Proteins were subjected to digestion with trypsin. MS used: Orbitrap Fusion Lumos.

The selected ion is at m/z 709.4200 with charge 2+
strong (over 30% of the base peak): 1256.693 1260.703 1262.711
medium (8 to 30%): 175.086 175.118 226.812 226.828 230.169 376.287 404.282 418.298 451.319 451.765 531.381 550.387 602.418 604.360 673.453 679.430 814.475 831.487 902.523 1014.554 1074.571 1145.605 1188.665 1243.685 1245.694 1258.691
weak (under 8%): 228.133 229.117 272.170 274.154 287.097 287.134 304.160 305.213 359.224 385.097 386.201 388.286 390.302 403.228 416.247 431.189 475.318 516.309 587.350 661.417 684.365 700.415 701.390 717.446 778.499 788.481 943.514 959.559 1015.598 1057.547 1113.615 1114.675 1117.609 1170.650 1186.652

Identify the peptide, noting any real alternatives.
(tmtpro)-VAELNALVER [confident]

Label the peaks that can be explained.
1014.554 -> y9, 175.118 -> y1, 902.523 -> b6, 604.360 -> b3, 404.282 -> b1, 814.475 -> y7, 376.287 -> a1, 831.487 -> b5, 717.446 -> b4, 305.213 -> intact tag, 475.318 -> b2, 1015.598 -> b7, 943.514 -> y8, 587.350 -> y5, 701.390 -> y6, 700.415 -> parent-H2O^2, 1114.675 -> b8, 516.309 -> y4, 386.201 -> y3-NH3, 684.365 -> y6-NH3, 304.160 -> y2, 287.134 -> y2-NH3, 403.228 -> y3

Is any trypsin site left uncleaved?
No missed cleavages.

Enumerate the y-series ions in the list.
y1, y2, y3, y4, y5, y6, y7, y8 and y9.

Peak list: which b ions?
b1, b2, b3, b4, b5, b6, b7 and b8.